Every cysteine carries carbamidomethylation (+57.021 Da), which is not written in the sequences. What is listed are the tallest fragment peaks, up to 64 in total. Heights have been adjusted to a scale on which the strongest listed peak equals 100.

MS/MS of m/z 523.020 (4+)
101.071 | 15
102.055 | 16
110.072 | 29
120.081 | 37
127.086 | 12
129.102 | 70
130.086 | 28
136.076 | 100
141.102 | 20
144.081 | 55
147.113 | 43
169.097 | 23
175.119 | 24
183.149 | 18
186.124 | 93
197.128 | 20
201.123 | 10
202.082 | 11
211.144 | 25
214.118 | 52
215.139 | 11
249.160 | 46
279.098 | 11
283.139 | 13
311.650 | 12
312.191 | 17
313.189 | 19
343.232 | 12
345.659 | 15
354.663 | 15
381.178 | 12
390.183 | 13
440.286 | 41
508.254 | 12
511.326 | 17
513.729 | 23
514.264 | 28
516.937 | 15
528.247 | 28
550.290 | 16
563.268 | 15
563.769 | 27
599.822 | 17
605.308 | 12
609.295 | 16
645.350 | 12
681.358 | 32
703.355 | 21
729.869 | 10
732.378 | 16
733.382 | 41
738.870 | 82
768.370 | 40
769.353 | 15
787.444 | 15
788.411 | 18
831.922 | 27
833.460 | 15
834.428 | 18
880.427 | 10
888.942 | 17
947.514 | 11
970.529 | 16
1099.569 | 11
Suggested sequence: NVVNSVDYVEHAKEETKK
Confidence in the match: 0.99
Elemental formula: C90H145N25O32; Protein: Syntaxin-2 (Stx2, Q00262); Protein positions: 236-253; Measured neutral mass: 2088.051 Da
Fragment matches:
101.071 | 15 (unassigned)
102.055 | 16 (Imm-E)
110.072 | 29 (Imm-H)
120.081 | 37 (unassigned)
127.086 | 12 (unassigned)
129.102 | 70 (y1-H2O)
130.086 | 28 (y1-NH3)
136.076 | 100 (Imm-Y)
141.102 | 20 (unassigned)
144.081 | 55 (unassigned)
147.113 | 43 (y1)
169.097 | 23 (unassigned)
175.119 | 24 (unassigned)
183.149 | 18 (unassigned)
186.124 | 93 (a2)
197.128 | 20 (unassigned)
201.123 | 10 (unassigned)
202.082 | 11 (int NS)
211.144 | 25 (unassigned)
214.118 | 52 (b2)
215.139 | 11 (unassigned)
249.160 | 46 (unassigned)
279.098 | 11 (int DY)
283.139 | 13 (unassigned)
311.650 | 12 (unassigned)
312.191 | 17 (unassigned)
313.189 | 19 (b3)
343.232 | 12 (unassigned)
345.659 | 15 (unassigned)
354.663 | 15 (unassigned)
381.178 | 12 (unassigned)
390.183 | 13 (unassigned)
440.286 | 41 (unassigned)
508.254 | 12 (unassigned)
511.326 | 17 (unassigned)
513.729 | 23 (unassigned)
514.264 | 28 (b5)
516.937 | 15 (unassigned)
528.247 | 28 (unassigned)
550.290 | 16 (y9++)
563.268 | 15 (unassigned)
563.769 | 27 (unassigned)
599.822 | 17 (y10++)
605.308 | 12 (unassigned)
609.295 | 16 (unassigned)
645.350 | 12 (unassigned)
681.358 | 32 (y11++)
703.355 | 21 (unassigned)
729.869 | 10 (y12-H2O++)
732.378 | 16 (unassigned)
733.382 | 41 (unassigned)
738.870 | 82 (y12++)
768.370 | 40 (unassigned)
769.353 | 15 (unassigned)
787.444 | 15 (unassigned)
788.411 | 18 (y13++)
831.922 | 27 (y14++)
833.460 | 15 (y7)
834.428 | 18 (unassigned)
880.427 | 10 (y15-NH3++)
888.942 | 17 (y15++)
947.514 | 11 (unassigned)
970.529 | 16 (y8)
1099.569 | 11 (y9)

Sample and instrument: Sample from Mus musculus. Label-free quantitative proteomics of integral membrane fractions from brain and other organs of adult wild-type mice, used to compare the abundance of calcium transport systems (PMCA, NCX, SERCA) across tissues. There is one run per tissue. Sample conditions: genotype: wild type; material: spleen; extract: integral membrane fraction (carbonate-extracted); time: adult. Proteolytic enzyme: trypsin.